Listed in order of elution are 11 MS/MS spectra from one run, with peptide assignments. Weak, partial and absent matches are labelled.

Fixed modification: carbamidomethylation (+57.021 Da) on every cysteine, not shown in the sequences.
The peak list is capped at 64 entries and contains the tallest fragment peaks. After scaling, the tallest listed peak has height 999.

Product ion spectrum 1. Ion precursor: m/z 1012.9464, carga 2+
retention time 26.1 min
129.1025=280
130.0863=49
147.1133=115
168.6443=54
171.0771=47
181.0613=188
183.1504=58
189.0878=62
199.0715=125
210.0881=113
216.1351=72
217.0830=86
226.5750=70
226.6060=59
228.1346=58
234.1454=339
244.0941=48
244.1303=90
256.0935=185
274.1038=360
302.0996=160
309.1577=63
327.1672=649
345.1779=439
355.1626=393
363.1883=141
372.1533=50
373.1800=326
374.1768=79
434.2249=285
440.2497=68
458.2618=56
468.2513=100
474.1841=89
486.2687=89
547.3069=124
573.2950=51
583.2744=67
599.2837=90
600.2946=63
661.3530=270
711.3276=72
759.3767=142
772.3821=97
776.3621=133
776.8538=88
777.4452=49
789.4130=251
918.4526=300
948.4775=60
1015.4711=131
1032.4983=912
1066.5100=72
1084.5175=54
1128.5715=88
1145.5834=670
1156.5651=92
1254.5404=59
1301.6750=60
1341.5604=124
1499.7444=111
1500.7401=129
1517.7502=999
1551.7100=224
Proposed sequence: DDAATPLSSSDQTQ(deam)ETETK (0.40); or DDAATPLSSSDQ(deam)TQETETK (0.30)
Marked peaks, assuming the first:
* 147.1133 = y1+
* 1254.5404 = y11+
* 1341.5604 = y12+
* 1551.7100 = y14+
* 776.3621 = y14++
* 302.0996 = b3+
* 474.1841 = b5+
* 129.1025 = y1-H2O+
* 130.0863 = y1-NH3+
* 274.1038 = a3+

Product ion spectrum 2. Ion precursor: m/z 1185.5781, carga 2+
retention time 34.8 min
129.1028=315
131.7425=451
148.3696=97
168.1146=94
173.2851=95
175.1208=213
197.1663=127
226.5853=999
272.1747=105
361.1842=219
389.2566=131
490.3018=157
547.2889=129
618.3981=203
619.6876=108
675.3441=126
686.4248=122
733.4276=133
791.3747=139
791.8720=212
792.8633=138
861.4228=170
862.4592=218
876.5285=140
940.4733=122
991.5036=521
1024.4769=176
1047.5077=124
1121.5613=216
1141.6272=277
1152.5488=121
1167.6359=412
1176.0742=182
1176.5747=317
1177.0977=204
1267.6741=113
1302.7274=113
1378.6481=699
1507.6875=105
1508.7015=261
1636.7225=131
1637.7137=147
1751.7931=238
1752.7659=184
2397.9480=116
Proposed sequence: KFITKDEEPEQYWQSVGER via the M+1 peak (0.99)
Modified residues: none
Bond coverage: 14 of 18
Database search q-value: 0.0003
Source protein: Expressed protein (At2g05310, Q9SJ31)
Taxon: Arabidopsis thaliana
Marked peaks:
* 175.1208 = y1+
* 361.1842 = y3+
* 547.2889 = y5+
* 675.3441 = y6+
* 861.4228 = y7+
* 1024.4769 = y8+
* 1152.5488 = y9+
* 1378.6481 = y11+
* 1507.6875 = y12+
* 1636.7225 = y13+
* 1047.5077 = y17++
* 389.2566 = b3+
* 490.3018 = b4+
* 618.3981 = b5+
* 733.4276 = b6+
* 862.4592 = b7+
* 991.5036 = b8+
* 1508.7015 = b12+
* 1176.0742 = precursor-H2O++
* 1176.5747 = precursor-NH3++
* 1637.7137 = y13+ 13C

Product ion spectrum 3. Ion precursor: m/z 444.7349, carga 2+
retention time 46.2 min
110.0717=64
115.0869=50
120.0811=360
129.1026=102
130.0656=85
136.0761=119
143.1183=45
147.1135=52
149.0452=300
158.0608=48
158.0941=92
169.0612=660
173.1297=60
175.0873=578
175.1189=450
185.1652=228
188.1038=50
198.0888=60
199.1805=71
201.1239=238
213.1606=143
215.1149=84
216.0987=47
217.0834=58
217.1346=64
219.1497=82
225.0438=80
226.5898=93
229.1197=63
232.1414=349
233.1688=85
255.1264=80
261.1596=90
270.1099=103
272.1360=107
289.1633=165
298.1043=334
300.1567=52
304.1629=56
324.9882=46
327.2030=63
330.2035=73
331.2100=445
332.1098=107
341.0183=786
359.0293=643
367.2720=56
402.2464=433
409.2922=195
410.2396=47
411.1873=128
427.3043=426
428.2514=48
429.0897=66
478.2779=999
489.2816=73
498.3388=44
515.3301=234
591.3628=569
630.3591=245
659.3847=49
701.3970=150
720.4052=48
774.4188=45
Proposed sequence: AN(-nh3)ELFVGR (0.75)
Marked peaks:
* 175.1189 = y1+
* 232.1414 = y2+
* 331.2100 = y3+
* 478.2779 = y4+
* 591.3628 = y5+
* 720.4052 = y6+
* 169.0612 = b2+
* 298.1043 = b3+
* 411.1873 = b4+
* 158.0941 = y1-NH3+
* 215.1149 = y2-NH3+
* 270.1099 = a3+
* 120.0811 = immonium F

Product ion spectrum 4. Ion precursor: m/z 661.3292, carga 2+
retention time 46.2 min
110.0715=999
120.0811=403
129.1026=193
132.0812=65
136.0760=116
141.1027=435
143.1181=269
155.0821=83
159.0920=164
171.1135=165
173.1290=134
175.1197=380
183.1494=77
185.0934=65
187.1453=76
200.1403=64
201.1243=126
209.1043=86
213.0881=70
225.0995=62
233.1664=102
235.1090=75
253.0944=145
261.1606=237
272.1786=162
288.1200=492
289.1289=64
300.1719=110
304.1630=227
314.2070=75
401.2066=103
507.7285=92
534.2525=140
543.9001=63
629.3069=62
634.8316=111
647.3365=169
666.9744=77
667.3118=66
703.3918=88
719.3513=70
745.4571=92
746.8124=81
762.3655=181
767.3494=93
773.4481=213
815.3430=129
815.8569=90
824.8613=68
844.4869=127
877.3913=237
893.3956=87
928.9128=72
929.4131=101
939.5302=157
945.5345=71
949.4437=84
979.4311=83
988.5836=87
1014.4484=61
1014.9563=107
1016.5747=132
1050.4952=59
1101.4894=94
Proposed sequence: GLTTTQ(deam)FYFSR (0.65)
Marked peaks:
* 175.1197 = y1+
* 719.3513 = y5+
* 949.4437 = y7+
* 1050.4952 = y8+
* 171.1135 = b2+
* 143.1181 = a2+
* 120.0811 = immonium F
* 136.0760 = immonium Y

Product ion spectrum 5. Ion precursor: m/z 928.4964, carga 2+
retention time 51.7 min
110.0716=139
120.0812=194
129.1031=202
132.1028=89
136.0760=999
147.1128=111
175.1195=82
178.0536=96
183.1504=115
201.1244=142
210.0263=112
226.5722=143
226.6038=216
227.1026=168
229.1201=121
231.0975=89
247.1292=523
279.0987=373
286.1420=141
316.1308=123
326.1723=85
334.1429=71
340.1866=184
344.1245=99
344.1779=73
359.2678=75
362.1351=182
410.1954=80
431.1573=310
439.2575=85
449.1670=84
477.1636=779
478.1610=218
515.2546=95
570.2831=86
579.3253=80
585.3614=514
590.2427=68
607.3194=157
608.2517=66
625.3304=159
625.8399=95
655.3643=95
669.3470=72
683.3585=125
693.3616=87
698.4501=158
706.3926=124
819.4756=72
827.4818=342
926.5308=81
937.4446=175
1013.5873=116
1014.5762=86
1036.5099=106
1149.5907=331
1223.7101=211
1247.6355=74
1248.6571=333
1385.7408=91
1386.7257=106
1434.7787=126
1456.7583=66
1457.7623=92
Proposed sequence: DVALAHVLVYEAPSASGR via the M+1 peak (0.90)
Modified residues: none
Bond coverage: 8 of 17
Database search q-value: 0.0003
Marked peaks:
* 175.1195 = y1+
* 937.4446 = y9+
* 1036.5099 = y10+
* 1149.5907 = y11+
* 1248.6571 = y12+
* 1385.7408 = y13+
* 693.3616 = y13++
* 1456.7583 = y14+
* 286.1420 = b3+
* 607.3194 = b6+
* 706.3926 = b7+
* 819.4756 = b8+
* 579.3253 = a6+
* 110.0716 = immonium H
* 136.0760 = immonium Y
* 1457.7623 = y14+ 13C

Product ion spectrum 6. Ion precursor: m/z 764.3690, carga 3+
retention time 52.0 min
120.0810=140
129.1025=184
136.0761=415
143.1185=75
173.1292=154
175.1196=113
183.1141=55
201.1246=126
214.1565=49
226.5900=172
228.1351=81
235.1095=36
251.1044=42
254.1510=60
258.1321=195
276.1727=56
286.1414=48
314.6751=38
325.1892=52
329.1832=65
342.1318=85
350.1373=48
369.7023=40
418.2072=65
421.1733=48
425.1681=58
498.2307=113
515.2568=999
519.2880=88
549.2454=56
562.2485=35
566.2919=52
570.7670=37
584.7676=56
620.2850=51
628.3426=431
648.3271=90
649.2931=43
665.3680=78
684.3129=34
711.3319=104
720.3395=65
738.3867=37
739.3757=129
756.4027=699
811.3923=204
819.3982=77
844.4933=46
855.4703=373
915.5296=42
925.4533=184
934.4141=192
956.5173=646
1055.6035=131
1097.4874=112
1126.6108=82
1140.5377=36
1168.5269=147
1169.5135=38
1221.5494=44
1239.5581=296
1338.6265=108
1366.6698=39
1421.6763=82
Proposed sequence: PPTGNVVMEPEDTLYEGSISR (0.85)
Modified residues: none
Bond coverage: 8 of 20
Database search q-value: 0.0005
Source protein: Uncharacterized protein At2g34460, chloroplastic (At2g34460, Q8H124)
Taxon: Arabidopsis thaliana
Marked peaks:
* 175.1196 = y1+
* 519.2880 = y5+
* 648.3271 = y6+
* 811.3923 = y7+
* 1140.5377 = y10+
* 1366.6698 = y12+
* 566.2919 = b6+
* 665.3680 = b7+
* 925.4533 = b9+
* 136.0761 = immonium Y

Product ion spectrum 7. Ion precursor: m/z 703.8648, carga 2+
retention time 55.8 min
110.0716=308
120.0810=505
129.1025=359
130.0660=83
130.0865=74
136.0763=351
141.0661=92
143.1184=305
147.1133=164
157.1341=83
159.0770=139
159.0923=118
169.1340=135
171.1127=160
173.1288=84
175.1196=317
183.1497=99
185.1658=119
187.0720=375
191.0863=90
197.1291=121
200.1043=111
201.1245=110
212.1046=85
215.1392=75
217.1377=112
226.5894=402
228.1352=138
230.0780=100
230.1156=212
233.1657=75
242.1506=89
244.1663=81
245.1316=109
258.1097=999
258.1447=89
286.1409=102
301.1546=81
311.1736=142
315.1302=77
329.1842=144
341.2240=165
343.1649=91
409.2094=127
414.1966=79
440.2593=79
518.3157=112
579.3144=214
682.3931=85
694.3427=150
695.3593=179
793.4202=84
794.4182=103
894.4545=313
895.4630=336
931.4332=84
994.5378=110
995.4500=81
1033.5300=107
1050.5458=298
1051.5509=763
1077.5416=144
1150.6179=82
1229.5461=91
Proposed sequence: ADAVGVTVDGLFN(deam)K (0.98)
Modified residues: deamidation on N13
Bond coverage: 10 of 13
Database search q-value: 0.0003
Marked peaks:
* 147.1133 = y1+
* 409.2094 = y3+
* 579.3144 = y5+
* 694.3427 = y6+
* 793.4202 = y7+
* 894.4545 = y8+
* 1050.5458 = y10+
* 187.0720 = b2+
* 258.1097 = b3+
* 414.1966 = b5+
* 129.1025 = y1-H2O+
* 130.0865 = y1-NH3+
* 1033.5300 = y10-NH3+
* 159.0770 = a2+
* 230.1156 = a3+
* 695.3593 = precursor-NH3++
* 228.1352 = int AVG
* 258.1447 = int GVT
* 286.1409 = int DAV
* 343.1649 = int DAVG
* 120.0810 = immonium F
* 895.4630 = y8+ 13C

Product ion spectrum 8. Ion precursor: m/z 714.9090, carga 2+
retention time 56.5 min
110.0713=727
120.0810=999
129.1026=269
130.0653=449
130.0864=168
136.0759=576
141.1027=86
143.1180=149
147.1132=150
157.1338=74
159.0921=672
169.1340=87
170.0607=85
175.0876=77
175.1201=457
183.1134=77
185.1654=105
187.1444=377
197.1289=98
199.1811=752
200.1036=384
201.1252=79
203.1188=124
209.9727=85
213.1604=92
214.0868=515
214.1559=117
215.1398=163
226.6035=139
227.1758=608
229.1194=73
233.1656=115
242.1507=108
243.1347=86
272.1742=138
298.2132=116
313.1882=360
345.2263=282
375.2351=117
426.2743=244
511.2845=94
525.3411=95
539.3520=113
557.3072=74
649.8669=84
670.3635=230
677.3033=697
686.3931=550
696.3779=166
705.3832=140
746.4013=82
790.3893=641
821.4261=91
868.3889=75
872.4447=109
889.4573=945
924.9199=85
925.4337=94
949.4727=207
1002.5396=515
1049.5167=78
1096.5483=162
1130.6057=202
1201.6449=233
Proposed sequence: LLAQIVIGCDGIR via the M+1 peak (0.99)
Modified residues: only the fixed ones
Bond coverage: 8 of 12
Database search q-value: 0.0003
Marked peaks:
* 175.1201 = y1+
* 345.2263 = y3+
* 677.3033 = y6+
* 790.3893 = y7+
* 889.4573 = y8+
* 1002.5396 = y9+
* 1130.6057 = y10+
* 1201.6449 = y11+
* 227.1758 = b2+
* 298.2132 = b3+
* 426.2743 = b4+
* 539.3520 = b5+
* 872.4447 = y8-NH3+
* 199.1811 = a2+
* 313.1882 = int LAQ

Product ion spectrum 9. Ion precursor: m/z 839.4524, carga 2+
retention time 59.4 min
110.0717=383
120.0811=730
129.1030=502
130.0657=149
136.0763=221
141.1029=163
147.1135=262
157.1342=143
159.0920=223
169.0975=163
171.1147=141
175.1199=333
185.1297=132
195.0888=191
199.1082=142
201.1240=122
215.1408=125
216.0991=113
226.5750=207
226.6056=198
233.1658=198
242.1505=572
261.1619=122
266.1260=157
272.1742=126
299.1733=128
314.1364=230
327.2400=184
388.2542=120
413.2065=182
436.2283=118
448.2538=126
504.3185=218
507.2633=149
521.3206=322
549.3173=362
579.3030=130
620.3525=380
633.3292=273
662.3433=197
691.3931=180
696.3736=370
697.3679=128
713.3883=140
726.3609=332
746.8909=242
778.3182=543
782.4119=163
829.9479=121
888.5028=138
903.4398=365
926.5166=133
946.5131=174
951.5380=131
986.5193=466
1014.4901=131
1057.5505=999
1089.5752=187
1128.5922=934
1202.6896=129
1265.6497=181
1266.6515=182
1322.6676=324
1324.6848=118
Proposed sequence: LAGLGHAAFLFMTTAR via the M+1 peak (0.99)
Modified residues: none
Bond coverage: 12 of 15
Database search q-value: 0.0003
Marked peaks:
* 175.1199 = y1+
* 448.2538 = y4+
* 579.3030 = y5+
* 726.3609 = y6+
* 986.5193 = y8+
* 1057.5505 = y9+
* 1128.5922 = y10+
* 1265.6497 = y11+
* 633.3292 = y11++
* 1322.6676 = y12+
* 746.8909 = y14++
* 782.4119 = y15++
* 185.1297 = b2+
* 242.1505 = b3+
* 549.3173 = b6+
* 620.3525 = b7+
* 691.3931 = b8+
* 951.5380 = b10+
* 157.1342 = a2+
* 521.3206 = a6+
* 829.9479 = precursor-H2O++
* 171.1147 = int GL
* 195.0888 = int GH
* 233.1658 = int FL-CO
* 261.1619 = int FL
* 266.1260 = int GHA
* 299.1733 = int AGLG
* 110.0717 = immonium H
* 120.0811 = immonium F
* 1266.6515 = y11+ 13C

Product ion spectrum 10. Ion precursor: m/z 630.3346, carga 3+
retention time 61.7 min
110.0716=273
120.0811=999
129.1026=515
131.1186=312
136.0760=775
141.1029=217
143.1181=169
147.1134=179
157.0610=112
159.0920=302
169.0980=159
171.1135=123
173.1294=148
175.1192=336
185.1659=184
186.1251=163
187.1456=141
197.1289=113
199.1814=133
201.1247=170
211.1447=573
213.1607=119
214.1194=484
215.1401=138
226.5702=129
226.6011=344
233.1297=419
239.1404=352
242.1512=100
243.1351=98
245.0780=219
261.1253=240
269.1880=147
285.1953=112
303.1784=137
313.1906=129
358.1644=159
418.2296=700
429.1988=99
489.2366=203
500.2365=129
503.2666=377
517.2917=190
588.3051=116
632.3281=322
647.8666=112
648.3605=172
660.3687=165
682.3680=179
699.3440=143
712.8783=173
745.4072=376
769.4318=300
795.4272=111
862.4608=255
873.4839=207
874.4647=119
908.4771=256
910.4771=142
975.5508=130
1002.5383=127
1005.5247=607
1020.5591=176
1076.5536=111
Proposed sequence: GGVVAADELAPYLDVPSSK via the M+1 peak (0.99)
Modified residues: none
Bond coverage: 11 of 18
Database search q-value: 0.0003
Marked peaks:
* 147.1134 = y1+
* 418.2296 = y4+
* 517.2917 = y5+
* 632.3281 = y6+
* 745.4072 = y7+
* 908.4771 = y8+
* 1005.5247 = y9+
* 503.2666 = y9++
* 1076.5536 = y10+
* 214.1194 = b3+
* 313.1906 = b4+
* 699.3440 = b8+
* 129.1026 = y1-H2O+
* 186.1251 = a3+
* 285.1953 = a4+
* 242.1512 = int VAA
* 358.1644 = int DEL
* 429.1988 = int ADEL
* 489.2366 = int PYLD
* 588.3051 = int PYLDV
* 136.0760 = immonium Y

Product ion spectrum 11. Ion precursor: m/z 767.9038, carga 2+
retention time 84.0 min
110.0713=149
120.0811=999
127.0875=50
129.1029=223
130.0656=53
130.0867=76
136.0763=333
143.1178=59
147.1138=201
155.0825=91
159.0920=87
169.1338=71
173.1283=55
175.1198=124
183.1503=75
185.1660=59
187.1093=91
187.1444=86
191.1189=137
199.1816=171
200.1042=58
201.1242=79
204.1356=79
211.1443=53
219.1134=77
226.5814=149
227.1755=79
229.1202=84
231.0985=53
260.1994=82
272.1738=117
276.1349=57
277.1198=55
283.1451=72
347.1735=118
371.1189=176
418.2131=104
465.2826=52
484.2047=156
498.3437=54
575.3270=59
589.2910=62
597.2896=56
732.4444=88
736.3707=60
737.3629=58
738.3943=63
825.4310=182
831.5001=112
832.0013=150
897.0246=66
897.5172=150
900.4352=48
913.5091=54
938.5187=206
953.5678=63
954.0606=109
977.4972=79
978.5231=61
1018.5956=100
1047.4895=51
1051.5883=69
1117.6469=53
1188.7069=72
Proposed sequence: SN(-nh3)GELLLSYGFVPR (0.70)
Marked peaks:
* 175.1198 = y1+
* 272.1738 = y2+
* 575.3270 = y5+
* 738.3943 = y6+
* 825.4310 = y7+
* 938.5187 = y8+
* 1051.5883 = y9+
* 371.1189 = b4+
* 484.2047 = b5+
* 597.2896 = b6+
* 120.0811 = immonium F
* 136.0763 = immonium Y

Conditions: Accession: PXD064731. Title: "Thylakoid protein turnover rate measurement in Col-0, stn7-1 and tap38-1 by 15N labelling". Taxonomy: Arabidopsis thaliana. The study asks how state transitions affect thylakoid protein turnover in Arabidopsis. In vivo 15N labelling was used to measure turnover rates in wild type Col-0 and in stn7-1 and tap38-1 knockout mutants, which are locked in State I and State II respectively. Only two wild-type runs, at labelling time points T0 and T1, are present here. Sample details: strain: Col-0; genotype: wild type; treatment: 15N metabolic labelling. Enzymatic digestion was performed using trypsin. Recorded with HCD fragmentation (instrument: Orbitrap Exploris 240).